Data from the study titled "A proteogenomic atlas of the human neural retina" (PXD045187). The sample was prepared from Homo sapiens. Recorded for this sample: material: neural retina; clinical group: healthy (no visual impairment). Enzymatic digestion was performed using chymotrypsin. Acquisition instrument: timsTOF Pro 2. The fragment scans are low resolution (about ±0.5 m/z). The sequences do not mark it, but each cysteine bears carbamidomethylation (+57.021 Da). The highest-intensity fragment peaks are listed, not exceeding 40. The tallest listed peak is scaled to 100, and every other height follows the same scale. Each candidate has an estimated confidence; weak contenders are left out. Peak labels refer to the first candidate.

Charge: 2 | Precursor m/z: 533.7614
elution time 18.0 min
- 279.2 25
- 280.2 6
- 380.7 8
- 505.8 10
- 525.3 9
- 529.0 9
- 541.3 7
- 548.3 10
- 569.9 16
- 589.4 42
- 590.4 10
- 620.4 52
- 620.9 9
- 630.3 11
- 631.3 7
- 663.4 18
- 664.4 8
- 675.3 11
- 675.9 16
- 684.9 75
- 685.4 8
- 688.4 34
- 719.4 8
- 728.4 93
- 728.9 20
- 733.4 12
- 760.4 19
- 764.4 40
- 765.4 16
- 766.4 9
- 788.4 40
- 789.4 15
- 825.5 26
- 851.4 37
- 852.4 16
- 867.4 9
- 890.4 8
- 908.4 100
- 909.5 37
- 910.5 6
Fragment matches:
  279.2 y2
  548.3 y4
  663.4 y5
  664.4 y5 isotope
  675.3 b7
  760.4 a8
  764.4 y6
  765.4 y6 isotope
  788.4 b8
  789.4 b8 isotope
  851.4 y7
  852.4 y7 isotope
  867.4 b9-H2O
  890.4 y8-H2O
  908.4 y8
  909.5 y8 isotope
Candidate sequences:
- SAGSTDRLPY, 0.99
Modifications: none
Mass error: -0.8 ppm
Share of listed intensity explained: 45%
Cleavage: one end was not made by the enzyme
Stretches of unproven order: S1-A2, P9-Y10